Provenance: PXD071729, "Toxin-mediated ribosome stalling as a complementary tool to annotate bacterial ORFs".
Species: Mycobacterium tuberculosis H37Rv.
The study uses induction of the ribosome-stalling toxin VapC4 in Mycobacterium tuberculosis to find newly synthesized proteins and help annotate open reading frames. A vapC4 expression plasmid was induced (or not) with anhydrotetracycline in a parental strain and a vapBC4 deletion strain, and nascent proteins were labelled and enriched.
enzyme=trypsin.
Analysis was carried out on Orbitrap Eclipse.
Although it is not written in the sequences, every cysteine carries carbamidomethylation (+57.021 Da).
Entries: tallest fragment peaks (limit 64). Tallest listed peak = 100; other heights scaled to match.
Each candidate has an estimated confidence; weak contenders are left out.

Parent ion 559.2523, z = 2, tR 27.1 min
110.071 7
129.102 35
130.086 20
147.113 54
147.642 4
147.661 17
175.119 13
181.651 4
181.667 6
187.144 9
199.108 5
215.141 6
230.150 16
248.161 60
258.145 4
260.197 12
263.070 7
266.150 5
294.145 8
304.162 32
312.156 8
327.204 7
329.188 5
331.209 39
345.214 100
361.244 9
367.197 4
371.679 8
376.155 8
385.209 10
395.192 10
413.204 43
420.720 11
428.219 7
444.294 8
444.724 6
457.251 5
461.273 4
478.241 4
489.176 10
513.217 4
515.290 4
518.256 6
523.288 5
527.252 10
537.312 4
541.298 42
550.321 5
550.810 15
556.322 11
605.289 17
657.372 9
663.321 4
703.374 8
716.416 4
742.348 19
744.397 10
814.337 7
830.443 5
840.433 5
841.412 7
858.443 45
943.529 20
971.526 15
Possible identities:
* M[+15.9949]DIHSVDER (confident)
Modifications: oxidation on M1; Precursor error: +2.7 ppm; Share of listed intensity explained: 18%; Backbone bonds with an ion: 6 of 8; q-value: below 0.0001; Protein's organism: Mycobacterium tuberculosis; Precursor neutral mass: 1116.490 Da
Peak identities:
110.071	imm H
175.119	y1
263.070	b2
294.145	y5-18^2
304.162	y2
312.156	b3-64
371.679	y6^2
376.155	b3
428.219	y7^2
513.217	b4
518.256	y4
527.252	prec-64^2
605.289	y5
742.348	y6
814.337	b7